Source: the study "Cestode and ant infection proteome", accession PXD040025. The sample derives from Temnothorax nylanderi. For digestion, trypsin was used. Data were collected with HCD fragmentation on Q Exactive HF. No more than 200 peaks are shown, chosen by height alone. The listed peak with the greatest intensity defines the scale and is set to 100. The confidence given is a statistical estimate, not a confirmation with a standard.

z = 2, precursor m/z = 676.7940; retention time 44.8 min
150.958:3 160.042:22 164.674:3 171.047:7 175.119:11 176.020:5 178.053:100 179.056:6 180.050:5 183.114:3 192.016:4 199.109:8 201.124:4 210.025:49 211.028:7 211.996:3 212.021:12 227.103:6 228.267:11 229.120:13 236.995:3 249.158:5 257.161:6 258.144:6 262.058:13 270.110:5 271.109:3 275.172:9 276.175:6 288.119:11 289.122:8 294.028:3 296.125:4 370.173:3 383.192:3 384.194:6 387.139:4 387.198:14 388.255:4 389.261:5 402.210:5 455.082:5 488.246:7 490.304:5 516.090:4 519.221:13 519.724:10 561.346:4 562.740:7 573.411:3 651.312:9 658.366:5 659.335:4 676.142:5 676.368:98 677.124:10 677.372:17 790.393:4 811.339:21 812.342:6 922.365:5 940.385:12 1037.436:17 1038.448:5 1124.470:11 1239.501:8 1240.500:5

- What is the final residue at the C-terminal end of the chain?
  Arginine (R).

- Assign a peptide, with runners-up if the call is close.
  IDSPEC[+57.0215]YTPDR
Probability correct: 99%

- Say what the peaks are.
  811.34 = y6; 1037.44 = y8; 387.20 = y3; 519.22 = y8^2+; 229.12 = b2; 940.39 = y7; 175.12 = y1; 1124.47 = y9; 519.72 = y8^2+ iso1; 651.31 = y5; 1239.50 = y10; 488.25 = y4; 562.74 = y9^2+; 812.34 = y6 iso1; 1240.50 = y10 iso1; 1038.45 = y8 iso1; 922.37 = y7-H2O; 201.12 = a2; 370.17 = y3-NH3

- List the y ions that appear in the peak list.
  y1, y3, y4, y5, y6, y7, y8, y9 and y10.

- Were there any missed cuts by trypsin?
  Missed sites: 0.

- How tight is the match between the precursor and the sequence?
  The error is +1.5 ppm, given a calculated m/z of 676.7930.